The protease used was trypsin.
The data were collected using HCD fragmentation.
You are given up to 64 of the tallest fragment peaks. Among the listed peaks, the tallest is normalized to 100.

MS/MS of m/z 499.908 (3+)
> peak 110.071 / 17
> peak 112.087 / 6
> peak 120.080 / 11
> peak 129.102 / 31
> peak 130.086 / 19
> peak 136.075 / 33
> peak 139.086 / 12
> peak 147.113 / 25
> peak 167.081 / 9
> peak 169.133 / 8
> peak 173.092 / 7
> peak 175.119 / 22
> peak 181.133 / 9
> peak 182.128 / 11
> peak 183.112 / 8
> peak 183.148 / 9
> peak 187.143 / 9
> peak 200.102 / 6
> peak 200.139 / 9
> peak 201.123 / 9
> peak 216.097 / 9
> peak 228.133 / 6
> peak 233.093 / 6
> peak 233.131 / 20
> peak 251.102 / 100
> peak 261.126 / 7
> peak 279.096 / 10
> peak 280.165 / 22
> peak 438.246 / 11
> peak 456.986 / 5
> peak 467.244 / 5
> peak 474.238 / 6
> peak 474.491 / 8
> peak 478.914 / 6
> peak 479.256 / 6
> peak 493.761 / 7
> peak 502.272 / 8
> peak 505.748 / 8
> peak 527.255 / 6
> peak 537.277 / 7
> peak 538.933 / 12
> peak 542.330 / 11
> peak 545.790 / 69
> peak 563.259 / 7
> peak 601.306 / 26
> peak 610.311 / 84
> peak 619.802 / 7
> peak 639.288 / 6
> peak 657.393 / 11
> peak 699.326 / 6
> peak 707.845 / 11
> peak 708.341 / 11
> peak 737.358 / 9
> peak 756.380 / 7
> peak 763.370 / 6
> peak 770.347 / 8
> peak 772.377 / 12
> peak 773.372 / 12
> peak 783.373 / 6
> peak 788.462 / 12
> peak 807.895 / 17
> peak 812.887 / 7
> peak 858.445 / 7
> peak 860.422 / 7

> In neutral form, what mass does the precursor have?
Multiplying (m/z − 1.00728) by 3 gives a neutral mass of 1496.702 Da.

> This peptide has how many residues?
Length: 12 residues.

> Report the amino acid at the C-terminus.
R, that is, arginine.

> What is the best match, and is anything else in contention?
DYESQSNPVFRR
Confidence in the match: 0.99
Next best: none close

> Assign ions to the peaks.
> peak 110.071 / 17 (?)
> peak 112.087 / 6 (imm R-NH3)
> peak 120.080 / 11 (imm F)
> peak 129.102 / 31 (?)
> peak 130.086 / 19 (?)
> peak 136.075 / 33 (imm Y)
> peak 139.086 / 12 (?)
> peak 147.113 / 25 (?)
> peak 167.081 / 9 (?)
> peak 169.133 / 8 (?)
> peak 173.092 / 7 (?)
> peak 175.119 / 22 (y1)
> peak 181.133 / 9 (?)
> peak 182.128 / 11 (?)
> peak 183.112 / 8 (?)
> peak 183.148 / 9 (?)
> peak 187.143 / 9 (?)
> peak 200.102 / 6 (?)
> peak 200.139 / 9 (?)
> peak 201.123 / 9 (?)
> peak 216.097 / 9 (internal-SQ)
> peak 228.133 / 6 (?)
> peak 233.093 / 6 (?)
> peak 233.131 / 20 (?)
> peak 251.102 / 100 (a2)
> peak 261.126 / 7 (?)
> peak 279.096 / 10 (b2)
> peak 280.165 / 22 (?)
> peak 438.246 / 11 (y7(2+))
> peak 456.986 / 5 (?)
> peak 467.244 / 5 (?)
> peak 474.238 / 6 (?)
> peak 474.491 / 8 (?)
> peak 478.914 / 6 (?)
> peak 479.256 / 6 (?)
> peak 493.761 / 7 (y8-NH3(2+))
> peak 502.272 / 8 (y8(2+))
> peak 505.748 / 8 (?)
> peak 527.255 / 6 (?)
> peak 537.277 / 7 (y9-NH3(2+))
> peak 538.933 / 12 (?)
> peak 542.330 / 11 (?)
> peak 545.790 / 69 (y9(2+))
> peak 563.259 / 7 (?)
> peak 601.306 / 26 (y10-H2O(2+))
> peak 610.311 / 84 (y10(2+))
> peak 619.802 / 7 (?)
> peak 639.288 / 6 (?)
> peak 657.393 / 11 (?)
> peak 699.326 / 6 (?)
> peak 707.845 / 11 (?)
> peak 708.341 / 11 (?)
> peak 737.358 / 9 (?)
> peak 756.380 / 7 (?)
> peak 763.370 / 6 (?)
> peak 770.347 / 8 (?)
> peak 772.377 / 12 (?)
> peak 773.372 / 12 (?)
> peak 783.373 / 6 (?)
> peak 788.462 / 12 (?)
> peak 807.895 / 17 (?)
> peak 812.887 / 7 (?)
> peak 858.445 / 7 (?)
> peak 860.422 / 7 (?)

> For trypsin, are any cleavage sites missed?
The peptide has 1, after R11.

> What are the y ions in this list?
y1, y7, y8, y9 and y10.